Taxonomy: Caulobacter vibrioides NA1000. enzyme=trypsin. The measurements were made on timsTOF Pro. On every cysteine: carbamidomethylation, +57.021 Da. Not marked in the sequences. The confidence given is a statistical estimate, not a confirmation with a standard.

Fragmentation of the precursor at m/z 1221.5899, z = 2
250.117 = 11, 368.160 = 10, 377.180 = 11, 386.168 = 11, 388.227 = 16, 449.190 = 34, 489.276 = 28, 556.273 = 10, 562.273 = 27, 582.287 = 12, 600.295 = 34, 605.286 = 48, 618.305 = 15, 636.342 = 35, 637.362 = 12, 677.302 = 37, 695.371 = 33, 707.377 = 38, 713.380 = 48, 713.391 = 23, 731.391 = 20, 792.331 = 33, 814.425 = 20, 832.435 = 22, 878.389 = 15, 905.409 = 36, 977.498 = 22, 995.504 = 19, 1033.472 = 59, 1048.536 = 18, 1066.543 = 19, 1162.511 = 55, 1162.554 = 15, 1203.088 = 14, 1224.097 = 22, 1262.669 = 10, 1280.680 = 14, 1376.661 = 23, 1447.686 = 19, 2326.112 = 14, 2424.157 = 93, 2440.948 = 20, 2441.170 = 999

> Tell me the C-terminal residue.
Arginine (R)

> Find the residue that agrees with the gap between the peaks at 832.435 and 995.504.
A difference of 163.069 is observed; it matches tyrosine (Y), residue mass 163.063.

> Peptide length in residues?
22 amino acid residues.

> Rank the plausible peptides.
GSTGTLTITYATLEQLDDLCNR (prob. 0.99)

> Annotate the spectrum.
y3	449.190
y4	562.273
y5	677.302
y6	792.331
y7	905.409
y8	1033.472
y9	1162.511
y11	1376.661
y12	1447.686
b7	618.305
b8	731.391
b9	832.435
b10	995.504
b11	1066.543
b13	1280.680
b5-H2O	386.168
b7-H2O	600.295
b8-H2O	713.380
b9-H2O	814.425
b10-H2O	977.498
b11-H2O	1048.536
b13-H2O	1262.669
Further peaks fit a co-eluting peptide: NYVDLSADWDVNDNLAFTGGVR, 2+, precursor 1221.07. Ions: b3 377.180, y4 388.227, y5 489.276, y6 636.342, y7 707.377, b8 878.389